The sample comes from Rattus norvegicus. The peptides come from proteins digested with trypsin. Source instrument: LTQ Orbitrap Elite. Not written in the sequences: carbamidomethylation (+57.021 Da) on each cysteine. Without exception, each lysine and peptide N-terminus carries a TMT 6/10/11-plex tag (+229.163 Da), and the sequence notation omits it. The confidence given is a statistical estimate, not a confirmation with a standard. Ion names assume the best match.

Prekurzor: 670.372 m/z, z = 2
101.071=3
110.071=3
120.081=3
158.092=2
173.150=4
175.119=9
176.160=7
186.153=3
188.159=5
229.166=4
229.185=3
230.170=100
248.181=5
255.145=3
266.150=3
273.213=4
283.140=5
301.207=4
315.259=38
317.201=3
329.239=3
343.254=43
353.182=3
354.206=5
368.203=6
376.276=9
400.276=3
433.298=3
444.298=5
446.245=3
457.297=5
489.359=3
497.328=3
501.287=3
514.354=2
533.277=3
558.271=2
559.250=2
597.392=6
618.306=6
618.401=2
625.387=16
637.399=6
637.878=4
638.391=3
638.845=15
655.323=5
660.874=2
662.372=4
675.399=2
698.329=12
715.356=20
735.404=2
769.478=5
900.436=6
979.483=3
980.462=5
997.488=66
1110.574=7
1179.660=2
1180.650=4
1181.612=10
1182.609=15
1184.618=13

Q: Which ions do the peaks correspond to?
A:
mz,ion
175.119,y1
618.306,y6
715.356,y7
900.436,y9
997.488,y10
343.254,b1
497.328,b3
625.387,b4
158.092,y1-NH3
698.329,y7-NH3
979.483,y10-H2O
980.462,y10-NH3
315.259,a1
597.392,a4
266.150,int(PPA)
283.140,int(PGQ)
353.182,int(PPAS)
101.071,imm. Q
230.170,tag ion

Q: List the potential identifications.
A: LPGQPPASMGR (almost certain)

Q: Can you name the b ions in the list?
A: b1, b3 and b4.

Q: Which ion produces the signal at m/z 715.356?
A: The peak at m/z 715.356 is y7: the last 7 residues (PPASMGR), charge 1+.

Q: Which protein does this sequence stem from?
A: Rab GDP dissociation inhibitor beta (Gdi2, P50399), residues 58 to 68.